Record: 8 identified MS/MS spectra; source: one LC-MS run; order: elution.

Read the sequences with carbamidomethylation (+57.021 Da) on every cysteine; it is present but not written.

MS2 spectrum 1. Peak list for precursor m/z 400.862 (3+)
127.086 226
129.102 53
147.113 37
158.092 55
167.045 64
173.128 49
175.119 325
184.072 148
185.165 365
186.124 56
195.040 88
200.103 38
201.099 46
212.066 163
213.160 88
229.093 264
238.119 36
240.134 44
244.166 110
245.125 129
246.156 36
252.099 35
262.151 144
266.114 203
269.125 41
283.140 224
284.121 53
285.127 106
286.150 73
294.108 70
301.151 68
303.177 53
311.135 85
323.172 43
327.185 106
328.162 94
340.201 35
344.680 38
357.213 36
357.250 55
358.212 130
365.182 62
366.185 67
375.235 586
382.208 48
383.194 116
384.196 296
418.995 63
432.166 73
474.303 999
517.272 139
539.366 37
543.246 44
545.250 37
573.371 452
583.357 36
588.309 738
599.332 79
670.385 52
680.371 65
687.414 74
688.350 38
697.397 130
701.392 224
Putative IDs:
  RCDLLCHAR (confidence 90%)
Mods: only the fixed ones
Protein's organism: Mycobacterium tuberculosis
Precursor neutral mass: 1199.564 Da
Order not fixed by the main ion series: R1-D3, C6-H7
Matched peaks:
* 175.119 = y1
* 246.156 = y2
* 543.246 = y4
* 432.166 = b3
* 545.250 = b4
* 158.092 = y1-NH3
* 366.185 = y3-NH3
Likely also present: NNVVLSR, 2+, precursor 401.23. Ions: b2 229.093, y2 262.151, b3 328.162, y3 375.235, y4 474.303, y5 573.371, y6 687.414

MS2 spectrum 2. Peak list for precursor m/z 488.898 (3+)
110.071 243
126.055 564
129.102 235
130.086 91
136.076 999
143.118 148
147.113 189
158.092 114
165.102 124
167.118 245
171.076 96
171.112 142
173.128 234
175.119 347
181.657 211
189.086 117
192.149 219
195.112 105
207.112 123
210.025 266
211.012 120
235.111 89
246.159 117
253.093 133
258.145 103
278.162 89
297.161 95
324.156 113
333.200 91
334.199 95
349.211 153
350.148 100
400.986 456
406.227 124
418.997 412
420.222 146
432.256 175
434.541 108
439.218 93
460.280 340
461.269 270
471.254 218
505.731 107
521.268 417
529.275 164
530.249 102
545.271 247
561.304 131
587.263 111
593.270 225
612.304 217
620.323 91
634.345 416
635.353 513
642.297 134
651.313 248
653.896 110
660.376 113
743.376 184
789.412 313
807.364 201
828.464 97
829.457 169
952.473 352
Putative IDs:
  YPDHYEVEREK (confidence 99%)
Mods: none
Protein's organism: Mycobacterium tuberculosis
Precursor neutral mass: 1463.672 Da
Order not fixed by the main ion series: P2-D3, R9-E10
Matched peaks:
* 147.113 = y1
* 432.256 = y3
* 561.304 = y4
* 660.376 = y5
* 789.412 = y6
* 952.473 = y7
* 545.271 = y8++
* 651.313 = y10++
* 434.541 = y10+++
* 129.102 = y1-H2O
* 130.086 = y1-NH3
* 258.145 = y2-H2O
* 642.297 = y10-H2O++
* 350.148 = int. PDH
* 110.071 = Imm-H
* 136.076 = Imm-Y

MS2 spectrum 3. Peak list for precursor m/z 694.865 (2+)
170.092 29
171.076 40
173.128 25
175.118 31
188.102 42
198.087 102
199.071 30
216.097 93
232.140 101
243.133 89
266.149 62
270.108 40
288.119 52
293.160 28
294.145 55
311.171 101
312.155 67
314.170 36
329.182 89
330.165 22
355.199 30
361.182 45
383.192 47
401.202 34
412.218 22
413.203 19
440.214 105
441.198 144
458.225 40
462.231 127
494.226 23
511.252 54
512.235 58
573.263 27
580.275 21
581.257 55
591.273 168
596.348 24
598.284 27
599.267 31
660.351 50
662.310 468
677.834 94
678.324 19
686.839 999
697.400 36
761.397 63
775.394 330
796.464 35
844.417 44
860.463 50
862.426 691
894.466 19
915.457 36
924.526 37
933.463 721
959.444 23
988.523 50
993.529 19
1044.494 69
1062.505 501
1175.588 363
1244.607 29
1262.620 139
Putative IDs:
  ADTIQVTPQM[+15.9949]LR (confidence 90%)
Mods: oxidation on M10
Protein's organism: Mycobacterium tuberculosis
Precursor neutral mass: 1387.715 Da
Order not fixed by the main ion series: A1-T3, P8-L11
Matched peaks:
* 175.118 = y1
* 660.351 = y5
* 761.397 = y6
* 860.463 = y7
* 988.523 = y8
* 288.119 = b3
* 401.202 = b4
* 596.348 = y5-CH4SO
* 697.400 = y6-CH4SO
* 796.464 = y7-CH4SO
* 924.526 = y8-CH4SO
* 270.108 = b3-H2O
* 383.192 = b4-H2O
* 511.252 = b5-H2O
* 512.235 = b5-NH3
Likely also present: QSLEASLAETEGR, 2+, precursor 695.84. Ions: b2 216.097, y2 232.140, b3 329.182, y3 361.182, b4 458.225, y4 462.231, y5 591.273, y6 662.310, y7 775.394, y8 862.426, y9 933.463, y10 1062.505, y11 1175.588, y12 1262.620

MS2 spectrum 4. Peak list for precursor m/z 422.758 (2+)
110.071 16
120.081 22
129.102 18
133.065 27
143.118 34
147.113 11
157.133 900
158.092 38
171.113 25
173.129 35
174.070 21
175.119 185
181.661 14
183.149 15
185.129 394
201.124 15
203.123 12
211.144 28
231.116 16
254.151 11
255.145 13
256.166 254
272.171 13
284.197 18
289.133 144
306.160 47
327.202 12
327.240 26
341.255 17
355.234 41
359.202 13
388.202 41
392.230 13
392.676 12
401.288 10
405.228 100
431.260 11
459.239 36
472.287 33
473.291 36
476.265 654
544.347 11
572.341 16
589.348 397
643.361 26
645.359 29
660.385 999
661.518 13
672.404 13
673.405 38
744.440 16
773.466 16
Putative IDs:
  ALAIAVMR (confidence 99%)
Mods: none
Protein's organism: Mycobacterium tuberculosis
Precursor neutral mass: 843.501 Da
Order not fixed by the main ion series: none
Matched peaks:
* 175.119 = y1
* 306.160 = y2
* 405.228 = y3
* 476.265 = y4
* 589.348 = y5
* 660.385 = y6
* 773.466 = y7
* 185.129 = b2
* 256.166 = b3
* 158.092 = y1-NH3
* 289.133 = y2-NH3
* 388.202 = y3-NH3
* 459.239 = y4-NH3
* 643.361 = y6-NH3
* 157.133 = a2
* 143.118 = int. AV-CO
* 171.113 = int. AV
* 203.123 = int. VM-CO
* 231.116 = int. VM
* 284.197 = int. IAV
* 355.234 = int. AIAV

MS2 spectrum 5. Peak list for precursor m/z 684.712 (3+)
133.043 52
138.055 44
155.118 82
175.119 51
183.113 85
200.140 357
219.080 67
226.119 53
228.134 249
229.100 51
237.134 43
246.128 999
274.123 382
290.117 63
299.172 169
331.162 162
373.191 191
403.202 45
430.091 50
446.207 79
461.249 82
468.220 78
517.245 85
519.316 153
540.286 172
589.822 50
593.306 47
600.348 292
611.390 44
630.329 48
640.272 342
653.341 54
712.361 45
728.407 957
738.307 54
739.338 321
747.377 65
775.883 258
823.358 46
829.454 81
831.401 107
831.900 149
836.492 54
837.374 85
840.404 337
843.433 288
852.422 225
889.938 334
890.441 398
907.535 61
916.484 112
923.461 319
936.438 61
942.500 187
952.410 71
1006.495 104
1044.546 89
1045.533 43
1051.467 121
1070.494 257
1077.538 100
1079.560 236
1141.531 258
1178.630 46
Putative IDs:
  LLDRLPQATGASTQPQLSR (confidence 99%)
Mods: none
Protein's organism: Mycobacterium tuberculosis
Precursor neutral mass: 2051.114 Da
Order not fixed by the main ion series: L1-L5, P6-Q7, G10-A11, P15-S18
Matched peaks:
* 175.119 = y1
* 600.348 = y5
* 728.407 = y6
* 829.454 = y7
* 916.484 = y8
* 1044.546 = y10
* 611.390 = b5
* 836.492 = b7
* 907.535 = b8
* 712.361 = y14-H2O++
Likely also present: NLAM[+15.9949]ALVGDHPGAS, 2+, precursor 684.83. Ions: b2 228.134, b3 299.172, y4 331.162, b4 446.207, y5 468.220, b5 517.245, b6 630.329, y7 640.272, y8 739.338, y9 852.422, y10 923.461, y11 1070.494, y12 1141.531

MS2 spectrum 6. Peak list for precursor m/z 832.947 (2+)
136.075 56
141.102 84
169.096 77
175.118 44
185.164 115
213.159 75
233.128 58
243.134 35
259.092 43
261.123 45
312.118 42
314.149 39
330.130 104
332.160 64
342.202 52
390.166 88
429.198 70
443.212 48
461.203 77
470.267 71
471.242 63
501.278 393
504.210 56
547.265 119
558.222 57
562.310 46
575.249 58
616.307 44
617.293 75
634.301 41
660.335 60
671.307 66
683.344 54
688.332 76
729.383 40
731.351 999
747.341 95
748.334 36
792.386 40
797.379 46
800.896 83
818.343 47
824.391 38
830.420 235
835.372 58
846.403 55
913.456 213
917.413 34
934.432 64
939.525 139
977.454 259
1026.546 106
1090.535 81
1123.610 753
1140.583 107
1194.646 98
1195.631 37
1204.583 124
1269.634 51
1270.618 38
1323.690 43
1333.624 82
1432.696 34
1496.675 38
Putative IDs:
  VIEEAPSPLLDPQTR (confidence 99%)
Mods: none
Protein's organism: Mycobacterium tuberculosis
Precursor neutral mass: 1663.879 Da
Order not fixed by the main ion series: V1-I2, P8-L9, P12-T14
Matched peaks:
* 175.118 = y1
* 501.278 = y4
* 616.307 = y5
* 729.383 = y6
* 939.525 = y8
* 470.267 = y8++
* 1026.546 = y9
* 1123.610 = y10
* 562.310 = y10++
* 1194.646 = y11
* 1323.690 = y12
* 213.159 = b2
* 342.202 = b3
* 471.242 = b4
* 185.164 = a2
* 312.118 = int. EEA-H2O
* 330.130 = int. EEA
* 443.212 = int. IEEA
Likely also present: APYENLM[+15.9949]VPSPSMGR, 2+, precursor 832.89. Ions: b2 169.096, b3 332.160, b4 461.203, y5 547.265, b5 575.249, y6 634.301, b6 688.332, y7 731.351, y8 830.420, b8 934.432, y9 977.454, y10 1090.535, y11 1204.583, y12 1333.624

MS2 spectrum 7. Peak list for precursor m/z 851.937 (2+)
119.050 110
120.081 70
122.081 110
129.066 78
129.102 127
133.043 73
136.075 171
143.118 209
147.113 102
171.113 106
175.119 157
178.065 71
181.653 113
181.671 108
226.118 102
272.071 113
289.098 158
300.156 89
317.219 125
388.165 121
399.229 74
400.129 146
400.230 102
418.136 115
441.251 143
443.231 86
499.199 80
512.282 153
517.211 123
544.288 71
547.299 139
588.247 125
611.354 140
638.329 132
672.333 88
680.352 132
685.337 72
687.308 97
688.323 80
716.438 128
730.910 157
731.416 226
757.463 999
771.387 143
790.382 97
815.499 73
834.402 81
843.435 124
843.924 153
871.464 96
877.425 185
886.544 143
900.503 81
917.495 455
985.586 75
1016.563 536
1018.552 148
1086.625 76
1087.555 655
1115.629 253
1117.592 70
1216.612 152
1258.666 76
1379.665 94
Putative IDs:
  AVECQVVCPPFVAVK (confidence 99%)
Mods: only the fixed ones
Protein's organism: Mycobacterium tuberculosis
Precursor neutral mass: 1701.859 Da
Order not fixed by the main ion series: A1-V2, C4-Q5, P9-V12, A13-V14
Matched peaks:
* 147.113 = y1
* 317.219 = y3
* 757.463 = y7
* 917.495 = y8
* 1016.563 = y9
* 1115.629 = y10
* 171.113 = b2
* 300.156 = b3
* 588.247 = b5
* 687.308 = b6
* 129.102 = y1-H2O
* 143.118 = a2
* 388.165 = int. CQV
* 441.251 = int. PPFV
* 517.211 = int. VECQ
* 611.354 = int. PPFVAV
* 120.081 = Imm-F
* 133.043 = Imm-C(cam)
Likely also present: EPVYEPLSGADFPAGR, 2+, precursor 852.92. Ions: y1 175.119, y4 400.230, y5 547.299, y8 790.382, y9 877.425, y11 1087.555, y13 1379.665

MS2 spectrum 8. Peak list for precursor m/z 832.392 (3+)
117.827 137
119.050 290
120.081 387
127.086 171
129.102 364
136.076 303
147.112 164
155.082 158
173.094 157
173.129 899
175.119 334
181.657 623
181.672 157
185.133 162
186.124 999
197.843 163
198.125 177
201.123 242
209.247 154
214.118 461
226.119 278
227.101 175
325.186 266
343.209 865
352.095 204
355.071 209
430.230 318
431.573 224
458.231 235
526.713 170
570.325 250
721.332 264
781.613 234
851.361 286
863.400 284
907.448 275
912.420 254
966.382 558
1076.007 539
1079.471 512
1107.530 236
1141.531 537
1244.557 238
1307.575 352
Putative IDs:
  NVMSELSGEKIDIIDYDDDPAR (confidence 90%)
Mods: none
Protein's organism: Mycobacterium tuberculosis
Precursor neutral mass: 2494.154 Da
Order not fixed by the main ion series: N1-V2, S4-I11, D12-I13, Y16-D18, P20-A21
Matched peaks:
* 175.119 = y1
* 343.209 = y3
* 458.231 = y4
* 851.361 = y7
* 966.382 = y8
* 1079.471 = y9
* 1307.575 = y11
* 1076.007 = y19++
* 1141.531 = y20++
* 214.118 = b2
* 186.124 = a2
* 173.129 = int. LS-CO
* 201.123 = int. LS
* 136.076 = Imm-Y

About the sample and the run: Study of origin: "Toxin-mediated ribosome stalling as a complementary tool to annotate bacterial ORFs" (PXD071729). Taxon: Mycobacterium tuberculosis H37Rv. Digest: trypsin. Acquisition instrument: Orbitrap Eclipse.